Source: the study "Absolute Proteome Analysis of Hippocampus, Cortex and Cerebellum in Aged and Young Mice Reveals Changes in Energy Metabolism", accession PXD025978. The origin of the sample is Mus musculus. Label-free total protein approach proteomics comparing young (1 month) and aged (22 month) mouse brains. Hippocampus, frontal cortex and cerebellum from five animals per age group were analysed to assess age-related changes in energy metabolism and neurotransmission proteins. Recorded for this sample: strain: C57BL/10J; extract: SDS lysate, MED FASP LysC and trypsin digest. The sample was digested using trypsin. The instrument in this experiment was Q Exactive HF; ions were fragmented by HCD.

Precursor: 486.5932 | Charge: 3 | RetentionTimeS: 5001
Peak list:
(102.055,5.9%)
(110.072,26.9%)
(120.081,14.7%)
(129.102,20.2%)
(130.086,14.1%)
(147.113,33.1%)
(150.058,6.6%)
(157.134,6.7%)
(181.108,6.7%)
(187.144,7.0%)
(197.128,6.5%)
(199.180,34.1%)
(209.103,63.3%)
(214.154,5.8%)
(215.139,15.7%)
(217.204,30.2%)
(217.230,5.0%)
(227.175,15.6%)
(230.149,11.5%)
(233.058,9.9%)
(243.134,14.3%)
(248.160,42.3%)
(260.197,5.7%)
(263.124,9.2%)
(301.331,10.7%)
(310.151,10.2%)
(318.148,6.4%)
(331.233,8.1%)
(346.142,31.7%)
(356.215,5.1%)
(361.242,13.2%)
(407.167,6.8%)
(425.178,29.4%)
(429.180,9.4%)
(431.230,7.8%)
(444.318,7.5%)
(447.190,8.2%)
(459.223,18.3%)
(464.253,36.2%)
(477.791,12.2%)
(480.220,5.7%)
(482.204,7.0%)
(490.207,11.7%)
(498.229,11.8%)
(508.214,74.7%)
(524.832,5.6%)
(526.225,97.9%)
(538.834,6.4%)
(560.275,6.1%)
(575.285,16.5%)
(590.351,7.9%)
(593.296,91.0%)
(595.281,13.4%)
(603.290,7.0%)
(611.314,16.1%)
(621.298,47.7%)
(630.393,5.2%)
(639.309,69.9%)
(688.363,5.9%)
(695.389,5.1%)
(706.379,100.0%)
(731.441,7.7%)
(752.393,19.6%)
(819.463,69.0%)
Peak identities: 102.055 imm E | 110.072 imm H | 129.102 y1-H2O | 130.086 y1-NH3 | 147.113 y1 | 181.108 a2 | 187.144 int(TI-CO) | 197.128 int(TI-H2O) | 199.180 int(IL-CO) | 209.103 b2 | 215.139 int(TI) | 227.175 int(IL) | 230.149 y2-H2O | 233.058 int(EC) | 243.134 int(IE) | 248.160 y2 | 310.151 b3 | 318.148 int(CLT) | 346.142 int(IEC) | 356.215 int(LIE) | 361.242 y3 | 407.167 b4-H2O | 425.178 b4 | 447.190 int(ECLT) | 459.223 int(LIEC) | 464.253 y4 | 498.229 a5 | 508.214 b5-H2O | 526.225 b5 | 575.285 y5-H2O | 593.296 y5 | 611.314 a6 | 621.298 b6-H2O | 639.309 b6 | 688.363 y6-H2O | 706.379 y6 | 752.393 b7 | 819.463 y7
Proposed sequence: HATDTILIECLTK 99%
Calculated monoisotopic mass: 1456.7596 Da
Error: -1.2 ppm
Share of listed intensity explained: 83%
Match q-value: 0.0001
Order taken from the database: H1-A2